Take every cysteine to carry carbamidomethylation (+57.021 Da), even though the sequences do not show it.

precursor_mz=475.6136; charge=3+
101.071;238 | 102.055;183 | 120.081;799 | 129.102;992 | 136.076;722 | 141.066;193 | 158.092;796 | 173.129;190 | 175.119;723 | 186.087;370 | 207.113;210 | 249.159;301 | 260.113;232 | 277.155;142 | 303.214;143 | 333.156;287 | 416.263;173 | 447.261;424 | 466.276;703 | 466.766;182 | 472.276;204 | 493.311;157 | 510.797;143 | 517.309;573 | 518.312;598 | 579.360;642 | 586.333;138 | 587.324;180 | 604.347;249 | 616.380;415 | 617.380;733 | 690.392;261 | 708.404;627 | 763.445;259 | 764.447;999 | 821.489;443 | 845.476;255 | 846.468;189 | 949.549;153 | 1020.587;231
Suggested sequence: KLYAQLEIYKR
How sure: confident
Formula: C67H109N17O17 | Matched intensity: 48% | Cleavages seen: 8 of 10 | Observed mass: 1423.819 Da | Order taken from the database: K1-Y3
Peak labels:
101.071;238 = imm. Q | 102.055;183 = imm. E | 120.081;799 = unassigned | 129.102;992 = unassigned | 136.076;722 = imm. Y | 141.066;193 = unassigned | 158.092;796 = y1-NH3 | 173.129;190 = unassigned | 175.119;723 = y1 | 186.087;370 = unassigned | 207.113;210 = unassigned | 249.159;301 = LY-CO internal | 260.113;232 = unassigned | 277.155;142 = LY internal | 303.214;143 = y2 | 333.156;287 = unassigned | 416.263;173 = unassigned | 447.261;424 = unassigned | 466.276;703 = y3 | 466.766;182 = y7-NH3++ | 472.276;204 = unassigned | 493.311;157 = unassigned | 510.797;143 = y8++ | 517.309;573 = unassigned | 518.312;598 = unassigned | 579.360;642 = y4 | 586.333;138 = b5-H2O | 587.324;180 = b5-NH3 | 604.347;249 = b5 | 616.380;415 = unassigned | 617.380;733 = unassigned | 690.392;261 = y5-H2O | 708.404;627 = y5 | 763.445;259 = unassigned | 764.447;999 = unassigned | 821.489;443 = y6 | 845.476;255 = unassigned | 846.468;189 = b7 | 949.549;153 = y7 | 1020.587;231 = y8
Looks chimeric with: NAFVTGIAR (2+), giving 186.087 b2, 333.156 b3, 416.263 y4, 517.309 y5, 616.380 y6, 763.445 y7

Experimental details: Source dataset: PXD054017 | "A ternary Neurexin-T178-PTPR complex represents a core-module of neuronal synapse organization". Species in the dataset: Mus musculus and Rattus norvegicus. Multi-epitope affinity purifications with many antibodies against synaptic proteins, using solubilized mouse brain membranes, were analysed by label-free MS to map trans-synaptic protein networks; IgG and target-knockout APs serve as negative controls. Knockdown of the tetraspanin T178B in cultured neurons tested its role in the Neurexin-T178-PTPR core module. Protease: trypsin.